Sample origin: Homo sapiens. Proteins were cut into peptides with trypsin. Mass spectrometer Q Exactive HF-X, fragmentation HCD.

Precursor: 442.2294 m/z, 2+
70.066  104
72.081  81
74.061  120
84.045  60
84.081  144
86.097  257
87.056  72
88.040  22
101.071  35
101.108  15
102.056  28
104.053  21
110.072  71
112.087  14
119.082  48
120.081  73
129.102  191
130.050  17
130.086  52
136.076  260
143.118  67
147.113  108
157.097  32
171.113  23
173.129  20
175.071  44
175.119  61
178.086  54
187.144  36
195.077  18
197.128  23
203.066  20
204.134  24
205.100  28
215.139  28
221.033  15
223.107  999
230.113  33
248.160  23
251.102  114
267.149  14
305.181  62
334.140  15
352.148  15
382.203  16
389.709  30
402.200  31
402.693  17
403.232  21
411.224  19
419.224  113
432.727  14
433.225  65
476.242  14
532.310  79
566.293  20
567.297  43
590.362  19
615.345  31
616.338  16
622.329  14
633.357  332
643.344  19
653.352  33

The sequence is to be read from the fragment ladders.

Given a precursor m/z of 442.2294 and a charge of 2+, the neutral mass equals 882.444 Da.

The y series is read from the C-terminus and starts from water plus a proton (19.018):
y1 147.113: +128.095 = K
y2 248.160: +101.047 = T
y3 305.181: +57.021 = G
y4 419.224: +114.043 = N
y5 532.310: +113.086 = L/I
y6 633.357: +101.047 = T
Difference between MH+ and the last y ion: 250.09 = possibly C + F, or S + Y (order not shown)

Take a proton (1.007) as the start and read the b series from the N-terminus:
b2 251.102: +250.095 = possibly C + F, or S + Y (order not shown)
b3 352.148: +101.046 = T

From these steps alone: <gap 250.095>TLNGTK. Each L may be isoleucine.

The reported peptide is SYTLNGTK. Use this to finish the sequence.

SY accounts for the 250.095 gap (calc. 250.095).
Calculated mass 882.445 Da; observed 882.444 Da.

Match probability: 99%
Fragment ions:
y1 147.113
y2 248.160
y3 305.181
y4 419.224
y5 532.310
y6 633.357
b2 251.102
b3 352.148
y1-H2O 129.102
y1-NH3 130.086
y4-NH3 402.200
y6-H2O 615.345
y7-H2O++ 389.709
b3-H2O 334.140
a2 223.107
precursor-H2O++ 433.225
internal-TL-CO 187.144
internal-TL-H2O 197.128
internal-TL 215.139
Imm-T 74.061
Imm-K-NH3 84.081
Imm-L/I 86.097
Imm-N 87.056
Imm-K 101.108
Imm-Y 136.076